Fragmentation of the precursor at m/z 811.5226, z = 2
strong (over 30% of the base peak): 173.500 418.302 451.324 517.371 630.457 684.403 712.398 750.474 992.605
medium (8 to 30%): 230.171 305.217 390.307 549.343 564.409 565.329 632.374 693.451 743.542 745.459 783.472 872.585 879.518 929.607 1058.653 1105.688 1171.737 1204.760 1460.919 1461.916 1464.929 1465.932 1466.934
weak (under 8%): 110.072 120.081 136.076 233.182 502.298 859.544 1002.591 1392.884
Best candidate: (+304.21)-LVILEGELK(+304.21) (very strong)
Elemental formula: C63[13C]14H134N12[15N]4O20; Precursor error: -0.3 ppm; Share of listed intensity explained: 56%; Order not fixed by the main ion series: none
Fragment ions: 451.324 y1+, 564.409 y2+, 693.451 y3+, 750.474 y4+, 879.518 y5+, 992.605 y6+, 1105.688 y7+, 1204.760 y8+, 418.302 b1+, 517.371 b2+, 630.457 b3+, 743.542 b4+, 872.585 b5+, 929.607 b6+, 1058.653 b7+, 1171.737 b8+, 390.307 a1+, 305.217 whole tag

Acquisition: In terms of species, the sample is from Mus musculus. Protein digestion was performed with trypsin. MS instrument: Orbitrap Fusion | fragmentation: HCD.